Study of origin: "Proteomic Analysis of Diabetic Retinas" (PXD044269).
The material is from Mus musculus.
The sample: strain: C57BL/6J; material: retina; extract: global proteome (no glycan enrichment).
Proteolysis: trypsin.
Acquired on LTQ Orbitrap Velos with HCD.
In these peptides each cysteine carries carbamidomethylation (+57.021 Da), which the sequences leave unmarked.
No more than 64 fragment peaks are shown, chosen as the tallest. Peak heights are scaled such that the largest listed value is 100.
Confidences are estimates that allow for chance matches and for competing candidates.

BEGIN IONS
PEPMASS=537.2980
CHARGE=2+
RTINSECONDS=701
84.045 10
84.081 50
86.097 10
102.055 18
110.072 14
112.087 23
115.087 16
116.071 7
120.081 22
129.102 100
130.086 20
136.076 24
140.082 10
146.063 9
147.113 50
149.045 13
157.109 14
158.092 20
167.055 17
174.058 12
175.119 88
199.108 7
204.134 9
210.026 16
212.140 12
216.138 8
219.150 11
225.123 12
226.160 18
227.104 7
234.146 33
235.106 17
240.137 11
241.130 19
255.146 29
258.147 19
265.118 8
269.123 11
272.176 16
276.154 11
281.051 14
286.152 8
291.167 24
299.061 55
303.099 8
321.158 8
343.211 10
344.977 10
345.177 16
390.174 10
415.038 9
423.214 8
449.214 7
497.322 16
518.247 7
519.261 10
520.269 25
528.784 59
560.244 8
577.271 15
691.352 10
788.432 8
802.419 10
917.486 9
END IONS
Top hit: REYQPKPR (confidence 0.99)
Modifications: none; Calculated monoisotopic mass: 1072.5778 Da; Bond coverage: 6 of 7; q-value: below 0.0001; Organism: Mus musculus; Order not shown by the fragments: P5-K6
Fragment ions: y(1)+ = 175.119 | precursor-NH3++ = 528.784 | imm(K-NH3) = 84.081 | y(2)-NH3+ = 255.146 | imm(Y) = 136.076 | imm(R-NH3) = 112.087 | y(1)-NH3+ = 158.092 | imm(E) = 102.055 | y(4)+ = 497.322 | y(2)+ = 272.176 | b(4)+ = 577.271 | y(1)-H2O+ = 157.109 | b(2)-NH3+ = 269.123 | b(6)+ = 802.419 | imm(E-H2O) = 84.045 | y(7)+ = 917.486 | b(4)-NH3+ = 560.244 | y(6)+ = 788.432 | b(2)+ = 286.152 | b(3)+ = 449.214